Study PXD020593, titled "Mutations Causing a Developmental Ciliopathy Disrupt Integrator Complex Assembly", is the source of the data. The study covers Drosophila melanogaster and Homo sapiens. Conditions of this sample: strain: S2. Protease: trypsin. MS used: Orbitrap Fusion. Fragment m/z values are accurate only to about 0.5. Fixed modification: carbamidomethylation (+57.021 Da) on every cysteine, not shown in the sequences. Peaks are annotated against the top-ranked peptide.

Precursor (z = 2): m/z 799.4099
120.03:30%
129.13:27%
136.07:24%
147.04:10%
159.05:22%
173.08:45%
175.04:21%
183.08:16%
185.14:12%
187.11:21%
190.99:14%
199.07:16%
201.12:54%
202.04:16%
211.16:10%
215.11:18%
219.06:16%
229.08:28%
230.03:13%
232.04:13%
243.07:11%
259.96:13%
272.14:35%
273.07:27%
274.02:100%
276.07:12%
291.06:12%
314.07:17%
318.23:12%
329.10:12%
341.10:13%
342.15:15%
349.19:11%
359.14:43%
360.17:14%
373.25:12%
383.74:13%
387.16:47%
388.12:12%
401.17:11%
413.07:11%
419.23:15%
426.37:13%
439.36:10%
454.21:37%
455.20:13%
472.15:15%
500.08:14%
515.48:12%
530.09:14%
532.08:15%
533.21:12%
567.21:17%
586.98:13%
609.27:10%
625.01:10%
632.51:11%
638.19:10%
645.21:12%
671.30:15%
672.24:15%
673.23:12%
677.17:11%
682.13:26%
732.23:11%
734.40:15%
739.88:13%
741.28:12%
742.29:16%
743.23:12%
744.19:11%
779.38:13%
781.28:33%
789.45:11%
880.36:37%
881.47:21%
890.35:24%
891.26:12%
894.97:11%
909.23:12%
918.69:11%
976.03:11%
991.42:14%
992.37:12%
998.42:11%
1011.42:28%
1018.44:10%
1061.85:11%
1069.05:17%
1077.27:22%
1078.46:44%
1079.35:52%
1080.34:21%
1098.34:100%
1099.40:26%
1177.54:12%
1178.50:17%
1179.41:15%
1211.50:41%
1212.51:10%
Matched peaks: 147.04 is y1, 291.06 is y3, 454.21 is y4, 567.21 is y5, 682.13 is y6, 781.28 is y7, 880.36 is y8, 1011.42 is y9, 1098.34 is y10, 1211.50 is y11, 159.05 is b2, 274.02 is b3, 387.16 is b4, 500.08 is b5, 359.14 is a4, 472.15 is a5, 136.07 is Imm-Y, 388.12 is b4 M+1, 455.20 is y4 M+1, 881.47 is y8 M+1, 1099.40 is y10 M+1, 1212.51 is y11 M+1
Suggested sequence: SADIISMVVDIYGSK
ID confidence: 99%
Modified residues: none
Theoretical neutral mass: 1596.8069 Da
Mass error: -1.0 ppm
Explained intensity: 35%
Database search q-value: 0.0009
Species: Drosophila melanogaster
Measured neutral mass: 1596.805 Da